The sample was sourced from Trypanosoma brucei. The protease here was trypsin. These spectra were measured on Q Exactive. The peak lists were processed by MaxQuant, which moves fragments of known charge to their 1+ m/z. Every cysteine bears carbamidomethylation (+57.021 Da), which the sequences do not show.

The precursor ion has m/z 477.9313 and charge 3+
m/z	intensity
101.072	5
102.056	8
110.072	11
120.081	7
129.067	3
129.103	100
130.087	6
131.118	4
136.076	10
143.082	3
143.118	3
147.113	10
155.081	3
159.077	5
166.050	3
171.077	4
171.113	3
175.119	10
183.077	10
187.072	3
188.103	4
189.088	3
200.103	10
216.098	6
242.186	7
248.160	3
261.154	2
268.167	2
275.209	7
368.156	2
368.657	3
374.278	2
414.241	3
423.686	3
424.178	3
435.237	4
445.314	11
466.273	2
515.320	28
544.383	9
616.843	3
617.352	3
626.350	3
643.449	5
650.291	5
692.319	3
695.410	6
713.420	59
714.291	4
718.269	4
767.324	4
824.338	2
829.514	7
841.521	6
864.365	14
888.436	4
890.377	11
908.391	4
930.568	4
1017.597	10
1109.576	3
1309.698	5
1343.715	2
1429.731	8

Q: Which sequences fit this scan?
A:
1. AQNTSTGEVVAVKK | secure

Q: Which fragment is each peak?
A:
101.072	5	imm Q
102.056	8	imm E
110.072	11	unassigned
120.081	7	unassigned
129.067	3	unassigned
129.103	100	y1-H2O
130.087	6	y1-NH3
131.118	4	unassigned
136.076	10	unassigned
143.082	3	unassigned
143.118	3	unassigned
147.113	10	y1
155.081	3	unassigned
159.077	5	unassigned
166.050	3	unassigned
171.077	4	unassigned
171.113	3	unassigned
175.119	10	unassigned
183.077	10	b2-NH3
187.072	3	unassigned
188.103	4	unassigned
189.088	3	unassigned
200.103	10	b2
216.098	6	unassigned
242.186	7	unassigned
248.160	3	unassigned
261.154	2	unassigned
268.167	2	unassigned
275.209	7	y2
368.156	2	unassigned
368.657	3	unassigned
374.278	2	y3
414.241	3	unassigned
423.686	3	unassigned
424.178	3	unassigned
435.237	4	unassigned
445.314	11	y4
466.273	2	unassigned
515.320	28	unassigned
544.383	9	y5
616.843	3	y12²⁺
617.352	3	unassigned
626.350	3	unassigned
643.449	5	y6
650.291	5	unassigned
692.319	3	unassigned
695.410	6	unassigned
713.420	59	unassigned
714.291	4	unassigned
718.269	4	unassigned
767.324	4	unassigned
824.338	2	unassigned
829.514	7	y8
841.521	6	unassigned
864.365	14	unassigned
888.436	4	unassigned
890.377	11	unassigned
908.391	4	unassigned
930.568	4	y9
1017.597	10	y10
1109.576	3	unassigned
1309.698	5	unassigned
1343.715	2	y13-NH3
1429.731	8	unassigned

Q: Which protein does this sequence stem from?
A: Protein kinase, putative (Tb10.61.1850, Q387N8), residues 21 to 34.

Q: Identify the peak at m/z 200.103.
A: That's b2 at m/z 200.103, in other words the first 2 residues (AQ), charge 1+.

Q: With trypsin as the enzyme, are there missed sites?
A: Total missed: 1 (after K13).

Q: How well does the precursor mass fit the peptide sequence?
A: Calculation gives m/z 477.9316, hence an error of -0.6 ppm.